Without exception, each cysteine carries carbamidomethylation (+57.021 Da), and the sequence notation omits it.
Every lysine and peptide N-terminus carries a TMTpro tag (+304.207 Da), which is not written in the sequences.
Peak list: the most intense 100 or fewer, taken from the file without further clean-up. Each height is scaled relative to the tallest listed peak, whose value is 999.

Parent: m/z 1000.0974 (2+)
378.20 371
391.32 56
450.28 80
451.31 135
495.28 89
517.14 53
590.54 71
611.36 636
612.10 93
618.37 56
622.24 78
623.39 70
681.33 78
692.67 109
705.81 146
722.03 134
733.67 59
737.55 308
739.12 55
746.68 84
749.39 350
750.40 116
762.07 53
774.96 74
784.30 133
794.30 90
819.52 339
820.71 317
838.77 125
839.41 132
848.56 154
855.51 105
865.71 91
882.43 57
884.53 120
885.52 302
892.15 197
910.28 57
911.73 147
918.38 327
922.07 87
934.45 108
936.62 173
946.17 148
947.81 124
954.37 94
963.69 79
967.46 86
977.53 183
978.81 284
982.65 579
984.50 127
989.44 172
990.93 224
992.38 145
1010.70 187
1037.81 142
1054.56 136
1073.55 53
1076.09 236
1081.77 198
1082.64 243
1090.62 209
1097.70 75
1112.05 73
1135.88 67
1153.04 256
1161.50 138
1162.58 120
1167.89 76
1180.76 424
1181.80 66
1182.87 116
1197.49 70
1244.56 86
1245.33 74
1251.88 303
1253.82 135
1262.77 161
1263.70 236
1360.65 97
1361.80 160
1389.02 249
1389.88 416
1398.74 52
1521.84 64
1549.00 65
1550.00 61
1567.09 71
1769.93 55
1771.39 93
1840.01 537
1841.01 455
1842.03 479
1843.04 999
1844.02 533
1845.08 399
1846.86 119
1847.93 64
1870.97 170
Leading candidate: KTATAVAHCK
Confidence in the match: 99%
PTMs: only the fixed ones
Elemental formula: C69[13C]21H154N18[15N]6O23S
Monoisotopic mass: 1998.1866 Da
Precursor error: -3.2 ppm
Intensity explained: 27%
Cleavages seen: 8 of 9
Precursor neutral mass: 1998.180 Da
Stretches of unproven order: T2-A3
Fragment assignments: 451.31 y1, 495.28 y6 2+, 611.36 y2, 737.55 b1, 774.96 b9 2+, 819.52 y4, 918.38 y5, 982.65 a4, 989.44 y6, 990.93 p-H2O 2+, 1010.70 b4, 1073.55 y7-NH3, 1081.77 b5, 1090.62 y7, 1180.76 b6, 1181.80 b6 iso1, 1251.88 b7, 1262.77 y9, 1389.02 b8, 1549.00 b9, 1550.00 b9 iso1

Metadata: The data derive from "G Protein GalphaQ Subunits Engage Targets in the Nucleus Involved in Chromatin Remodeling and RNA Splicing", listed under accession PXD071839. The biological material was derived from Homo sapiens. Experimental condition: strain: HEK293A; material: cells; extract: streptavidin pulldown of biotinylated proteins; multiplexed conditions: Galphaq(Q209L)-TurboID, Galphaq(wild type)-TurboID, TurboID-CaaX control. Proteolysis was carried out with trypsin. Fragmentation: CID; instrument: Orbitrap Fusion. Fragments were measured at unit resolution, so match them within 0.5 m/z.